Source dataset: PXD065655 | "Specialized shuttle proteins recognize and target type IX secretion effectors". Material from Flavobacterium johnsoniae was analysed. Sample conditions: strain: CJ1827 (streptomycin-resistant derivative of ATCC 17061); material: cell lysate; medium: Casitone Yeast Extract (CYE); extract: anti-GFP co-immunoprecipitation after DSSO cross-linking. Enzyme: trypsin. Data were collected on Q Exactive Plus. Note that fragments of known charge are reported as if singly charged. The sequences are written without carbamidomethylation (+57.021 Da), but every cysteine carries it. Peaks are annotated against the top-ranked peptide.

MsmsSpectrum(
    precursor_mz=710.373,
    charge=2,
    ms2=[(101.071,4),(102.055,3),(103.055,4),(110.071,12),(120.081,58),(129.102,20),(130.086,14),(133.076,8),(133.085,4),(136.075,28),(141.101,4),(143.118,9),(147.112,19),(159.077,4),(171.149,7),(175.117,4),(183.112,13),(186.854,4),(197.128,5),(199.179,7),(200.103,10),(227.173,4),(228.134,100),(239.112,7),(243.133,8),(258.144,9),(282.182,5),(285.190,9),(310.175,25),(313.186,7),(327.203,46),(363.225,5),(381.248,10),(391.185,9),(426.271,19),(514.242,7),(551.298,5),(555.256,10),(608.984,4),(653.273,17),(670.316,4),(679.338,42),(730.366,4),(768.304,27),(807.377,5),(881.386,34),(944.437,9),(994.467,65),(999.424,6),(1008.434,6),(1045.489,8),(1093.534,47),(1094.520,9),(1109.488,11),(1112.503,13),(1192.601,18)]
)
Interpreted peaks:
- 102.055: immonium E
- 120.081: immonium F
- 129.102: y1-18
- 130.086: y1-17
- 147.112: y1
- 199.179: IL-28 internal
- 227.173: IL internal
- 228.134: b2
- 258.144: y2-18
- 310.175: b3-17
- 313.186: NVV internal
- 327.203: b3
- 391.185: y3
- 426.271: b4
- 653.273: y5
- 768.304: y6
- 881.386: y7
- 994.467: y8
- 1093.534: y9
- 1192.601: y10
Call: LNVVILDFDDEK [99%]
Modified residues: none; Elemental formula: C64H102N14O22; Calculated mass: 1418.7293 Da; Precursor neutral mass: 1418.731 Da; Order not fixed by the main ion series: L1-N2, F8-D9, D10-E11